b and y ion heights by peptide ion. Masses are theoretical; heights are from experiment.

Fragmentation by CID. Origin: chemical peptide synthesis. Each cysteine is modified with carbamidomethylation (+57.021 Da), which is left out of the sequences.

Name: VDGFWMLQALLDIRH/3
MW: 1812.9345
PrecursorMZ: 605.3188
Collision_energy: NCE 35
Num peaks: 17
215.103 40 b_2
272.124 20 b_3
312.178 20 y_2
419.193 30 b_4
425.262 30 y_3
483.280 30 y_8++
540.289 190 y_4
653.373 40 y_5
698.382 999 y_11++
766.457 20 y_6
771.916 70 y_12++
800.427 899 y_13++
829.940 30 b_14++
837.494 20 y_7
849.396 60 b_7
857.940 320 y_14++
965.553 10 y_8

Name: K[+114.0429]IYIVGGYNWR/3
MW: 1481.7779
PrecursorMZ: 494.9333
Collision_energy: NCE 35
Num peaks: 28
175.119 20 y_1
238.124 10 y_3++
316.692 20 b_4++
319.656 160 y_4++
348.167 200 y_5++
356.229 40 b_2
361.198 80 y_2
366.226 290 b_5++
376.677 999 y_6++
394.737 110 b_6++
423.248 200 b_7++
426.212 240 y_7++
475.241 450 y_3
482.754 110 y_8++
504.779 40 b_8++
519.293 50 b_3
561.801 110 b_9++
564.285 120 y_9++
620.827 40 y_10++
632.377 599 b_4
638.305 220 y_4
654.840 30 b_10++
695.326 160 y_5
731.445 470 b_5
752.347 639 y_6
788.466 90 b_6
845.488 60 b_7
851.416 20 y_7

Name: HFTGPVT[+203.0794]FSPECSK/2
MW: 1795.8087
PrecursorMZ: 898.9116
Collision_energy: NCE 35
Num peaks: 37
285.135 729 b_2
386.182 150 b_3
394.175 190 y_3
427.689 100 y_7++
443.204 160 b_4
472.230 10 b_7++
523.218 20 y_4
540.257 40 b_5
545.764 50 b_8++
579.753 90 y_8++
589.280 40 b_9++
620.271 470 y_5
629.287 90 y_9++
637.806 80 b_10++
639.325 200 b_6
677.813 100 y_10++
702.328 140 b_11++
706.324 90 y_11++
707.303 679 y_6
756.848 280 y_12++
782.343 200 b_12++
825.859 230 b_13++
830.382 739 y_13++
854.371 689 y_7
943.452 40 b_7
1090.520 40 b_8
1158.498 110 y_8
1177.552 160 b_9
1257.567 20 y_9
1274.605 30 b_10
1354.620 200 y_10
1403.648 120 b_11
1411.641 300 y_11
1512.689 999 y_12
1563.678 20 b_12
1650.710 70 b_13
1659.757 50 y_13

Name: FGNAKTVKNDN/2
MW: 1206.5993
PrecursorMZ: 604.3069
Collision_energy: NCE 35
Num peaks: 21
205.097 10 b_2
259.640 10 b_5++
310.164 10 b_6++
319.140 120 b_3
362.131 80 y_3
390.177 100 b_4
423.745 20 b_8++
480.767 210 b_9++
490.226 170 y_4
502.262 170 y_9++
518.272 60 b_5
530.773 170 y_10++
538.280 999 b_10++
589.294 40 y_5
619.320 70 b_6
690.342 160 y_6
718.388 200 b_7
818.437 170 y_7
846.483 110 b_8
889.474 60 y_8
960.526 40 b_9

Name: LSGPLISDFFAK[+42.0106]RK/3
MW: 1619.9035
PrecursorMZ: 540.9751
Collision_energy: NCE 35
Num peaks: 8
201.123 60 b_2
419.750 20 y_6++
520.780 50 y_8++
577.322 40 y_9++
633.864 20 y_10++
682.390 120 y_11++
710.901 999 y_12++
754.417 340 y_13++

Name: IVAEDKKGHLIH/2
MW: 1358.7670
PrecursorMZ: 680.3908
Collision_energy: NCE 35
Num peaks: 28
213.160 80 b_2
269.161 90 y_2
382.245 50 y_3
392.732 10 b_7++
413.239 40 b_4
416.761 90 y_7++
421.243 130 b_8++
474.275 70 y_8++
489.772 30 b_9++
519.304 130 y_4
528.266 120 b_5
538.796 100 y_9++
546.314 100 b_10++
574.315 899 y_10++
576.325 280 y_5
602.856 589 b_11++
623.849 230 y_11++
656.361 120 b_6
704.420 320 y_6
784.456 110 b_7
832.515 350 y_7
841.478 160 b_8
947.542 130 y_8
978.537 90 b_9
1076.585 50 y_9
1091.621 300 b_10
1147.622 240 y_10
1204.705 999 b_11

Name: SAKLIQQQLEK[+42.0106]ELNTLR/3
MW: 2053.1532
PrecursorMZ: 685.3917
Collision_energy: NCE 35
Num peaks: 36
257.173 10 b_5++
287.171 40 b_3
288.203 120 y_2
385.232 40 b_7++
389.251 250 y_3
400.255 30 b_4
449.261 180 b_8++
458.267 120 y_7++
503.294 609 y_4
505.803 170 b_9++
513.340 230 b_5
522.788 80 y_8++
570.325 150 b_10++
579.330 60 y_9++
616.378 470 y_5
641.398 160 b_6
643.359 60 y_10++
655.377 519 b_11++
707.388 70 y_11++
719.899 659 b_12++
745.420 320 y_6
769.457 70 b_7
771.418 140 y_12++
776.441 999 b_13++
827.960 30 y_13++
833.462 430 b_14++
884.502 450 y_14++
897.515 180 b_8
915.526 220 y_7
940.528 480 b_16++
948.549 10 y_15++
1010.599 130 b_9
1044.568 180 y_8
1139.642 120 b_10
1157.652 50 y_9
1309.747 10 b_11

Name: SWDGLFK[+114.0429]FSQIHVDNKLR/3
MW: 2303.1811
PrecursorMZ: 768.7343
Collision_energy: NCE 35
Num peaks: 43
274.119 140 b_2
288.203 20 y_2
372.722 20 y_6++
389.146 80 b_3
416.298 30 y_3
441.251 100 y_7++
446.167 50 b_4
474.732 10 b_7++
497.793 60 y_8++
530.341 170 y_4
548.267 30 b_8++
559.251 60 b_5
561.823 50 y_9++
591.783 20 b_9++
605.339 280 y_10++
645.368 170 y_5
655.812 50 b_10++
678.873 490 y_11++
706.320 60 b_6
712.354 80 b_11++
744.436 180 y_6
780.883 30 b_12++
799.942 789 y_12++
830.418 40 b_13++
873.476 999 y_13++
881.495 180 y_7
887.931 60 b_14++
930.018 290 y_14++
944.952 30 b_15++
948.457 100 b_7
958.529 569 y_15++
994.579 50 y_8
1009.000 20 b_16++
1016.042 979 y_16++
1065.542 50 b_17++
1095.526 60 b_8
1109.082 30 y_17++
1122.638 20 y_9
1182.558 20 b_9
1209.670 30 y_10
1310.616 10 b_10
1356.738 10 y_11
1423.700 10 b_11

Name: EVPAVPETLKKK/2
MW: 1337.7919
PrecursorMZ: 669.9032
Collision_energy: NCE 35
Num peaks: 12
397.208 20 b_4
471.803 20 y_8++
496.277 40 b_5
555.848 999 y_10++
596.850 20 b_11++
605.382 80 y_11++
617.434 30 y_5
843.530 320 y_7
942.598 20 y_8
1013.635 10 y_9
1110.688 60 y_10
1192.694 30 b_11

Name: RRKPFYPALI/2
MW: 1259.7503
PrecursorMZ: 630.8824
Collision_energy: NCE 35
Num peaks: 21
245.186 90 y_2
313.210 50 b_2
316.223 20 y_3
343.216 70 b_5++
413.276 200 y_4
424.748 200 b_6++
441.304 100 b_3
473.275 50 b_7++
474.781 40 y_8++
508.793 290 b_8++
538.357 10 b_4
552.832 80 y_9++
565.335 999 b_9++
576.339 150 y_5
685.426 50 b_5
820.460 70 y_7
848.489 90 b_6
945.542 10 b_7
948.555 110 y_8
1016.579 30 b_8
1104.656 30 y_9